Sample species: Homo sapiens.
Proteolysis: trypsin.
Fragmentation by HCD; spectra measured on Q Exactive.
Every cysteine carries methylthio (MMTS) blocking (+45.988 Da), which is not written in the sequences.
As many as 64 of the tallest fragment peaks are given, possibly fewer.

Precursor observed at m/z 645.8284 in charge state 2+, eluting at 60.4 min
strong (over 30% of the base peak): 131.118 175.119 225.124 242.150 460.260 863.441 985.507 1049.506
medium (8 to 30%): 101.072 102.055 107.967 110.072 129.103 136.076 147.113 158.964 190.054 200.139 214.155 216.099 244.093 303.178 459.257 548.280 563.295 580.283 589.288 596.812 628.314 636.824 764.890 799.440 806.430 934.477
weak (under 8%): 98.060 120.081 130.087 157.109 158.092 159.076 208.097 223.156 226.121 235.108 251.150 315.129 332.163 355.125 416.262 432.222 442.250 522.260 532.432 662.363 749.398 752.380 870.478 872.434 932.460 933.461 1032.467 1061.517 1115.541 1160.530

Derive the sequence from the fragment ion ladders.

Given a precursor m/z of 645.8284 and a charge of 2+, the neutral mass equals 1289.642 Da.

Stepping through the y ions from the C-terminus, beginning from water plus a proton (19.018):
y1 175.119: +156.101 = R
y2 303.178: +128.059 = Q
y3 416.262: +113.084 = L/I
y4 563.295: +147.033 = M(+15.99)
y5 662.363: +99.068 = V
y6 749.398: +87.035 = S
y? 863.441: +114.043 = tentatively N, or G + G
y? 934.477: +71.036 = A
y? 1049.506: +115.029 = tentatively D
What remains between the final y ion and the whole peptide (MH+)? 241.14 = a gap (could be L/I + Q, in either order)

The steps fix [241.14][115.029]A[114.043]SVM[+15.9949]LQR, where a mass stands for residues that they leave open. L is written for L/I.

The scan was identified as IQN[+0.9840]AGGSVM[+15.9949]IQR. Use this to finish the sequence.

Gap 241.14 -> IQ (241.143)
Gap 115.029 -> N[+0.9840] (115.027)
Gap 114.043 -> GG (114.043)
Peptide mass: 1289.640 Da (calculated).

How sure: 0.99
Matched peaks: imm Q = 101.072; y1-H2O = 157.109; y1-NH3 = 158.092; y1 = 175.119; a2 = 214.155; internal QN[+0.9840]-CO = 216.099; b2-NH3 = 225.124; b2 = 242.150; internal QN[+0.9840] = 244.093; y2 = 303.178; internal QN[+0.9840]A = 315.129; y3 = 416.262; y8++ = 432.222; y4 = 563.295; y11-H2O++ = 580.283; y11++ = 589.288; prec-H2O++ = 636.824; y5 = 662.363; y6 = 749.398; y8-CH4SO = 799.440; y8 = 863.441; y9-CH4SO = 870.478; y9 = 934.477; y10-CH4SO = 985.507; y10 = 1049.506; y11-NH3 = 1160.530